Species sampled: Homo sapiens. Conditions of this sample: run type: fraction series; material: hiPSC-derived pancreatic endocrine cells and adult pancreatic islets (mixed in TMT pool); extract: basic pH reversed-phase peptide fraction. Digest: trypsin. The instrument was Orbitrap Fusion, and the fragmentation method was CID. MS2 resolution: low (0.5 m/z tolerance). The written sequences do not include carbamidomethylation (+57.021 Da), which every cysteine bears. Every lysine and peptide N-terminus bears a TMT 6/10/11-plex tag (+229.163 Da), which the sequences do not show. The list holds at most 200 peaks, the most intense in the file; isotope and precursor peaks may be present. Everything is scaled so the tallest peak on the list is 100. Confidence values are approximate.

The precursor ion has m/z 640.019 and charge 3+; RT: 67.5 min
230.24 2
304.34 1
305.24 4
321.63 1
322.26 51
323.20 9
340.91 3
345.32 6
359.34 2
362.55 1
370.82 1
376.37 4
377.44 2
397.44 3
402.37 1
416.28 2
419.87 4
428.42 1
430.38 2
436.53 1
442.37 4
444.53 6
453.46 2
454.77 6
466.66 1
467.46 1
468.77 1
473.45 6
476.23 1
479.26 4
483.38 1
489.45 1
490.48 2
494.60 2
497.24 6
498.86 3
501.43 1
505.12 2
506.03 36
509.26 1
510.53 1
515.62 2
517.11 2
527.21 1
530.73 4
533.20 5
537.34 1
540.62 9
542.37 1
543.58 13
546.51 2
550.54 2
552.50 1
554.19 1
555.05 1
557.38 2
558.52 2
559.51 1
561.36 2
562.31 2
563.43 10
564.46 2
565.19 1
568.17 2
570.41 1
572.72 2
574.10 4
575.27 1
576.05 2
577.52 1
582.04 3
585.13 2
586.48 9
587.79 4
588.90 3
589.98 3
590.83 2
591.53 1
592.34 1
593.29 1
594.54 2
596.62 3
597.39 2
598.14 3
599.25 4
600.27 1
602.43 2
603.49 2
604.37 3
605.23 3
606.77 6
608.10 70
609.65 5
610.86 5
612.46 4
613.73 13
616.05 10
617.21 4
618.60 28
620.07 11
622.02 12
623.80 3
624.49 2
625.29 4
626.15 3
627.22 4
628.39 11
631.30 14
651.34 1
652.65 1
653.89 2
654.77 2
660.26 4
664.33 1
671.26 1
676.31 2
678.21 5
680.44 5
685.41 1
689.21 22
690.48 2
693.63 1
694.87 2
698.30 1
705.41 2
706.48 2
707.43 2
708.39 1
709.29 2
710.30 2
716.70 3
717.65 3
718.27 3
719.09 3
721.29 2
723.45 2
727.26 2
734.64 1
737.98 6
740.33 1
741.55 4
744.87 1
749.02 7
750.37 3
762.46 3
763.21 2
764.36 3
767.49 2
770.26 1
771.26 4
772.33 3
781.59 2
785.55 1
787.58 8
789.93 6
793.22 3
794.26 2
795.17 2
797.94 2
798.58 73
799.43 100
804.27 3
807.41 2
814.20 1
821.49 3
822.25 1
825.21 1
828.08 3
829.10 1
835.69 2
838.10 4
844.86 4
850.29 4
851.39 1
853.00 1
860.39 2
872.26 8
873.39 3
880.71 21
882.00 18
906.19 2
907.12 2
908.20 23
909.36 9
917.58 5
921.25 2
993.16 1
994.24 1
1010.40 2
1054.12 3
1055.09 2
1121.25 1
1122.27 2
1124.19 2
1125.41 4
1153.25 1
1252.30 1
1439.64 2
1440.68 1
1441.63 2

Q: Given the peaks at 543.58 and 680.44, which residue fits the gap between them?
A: Taking the difference yields 136.86, in agreement with histidine (H), residue mass 137.06.

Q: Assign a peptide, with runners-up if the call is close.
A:
1. DVVHLDSEKDFR: 0.99

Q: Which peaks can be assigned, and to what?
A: [(799.43, "b_10^2"), (322.26, "y_2"), (506.03, "y_6^2"), (543.58, "b_3"), (620.07, "y_8^2"), (872.26, "b_11^2"), (787.58, "y_11^2"), (345.32, "b_1"), (737.98, "y_10^2"), (680.44, "b_4")]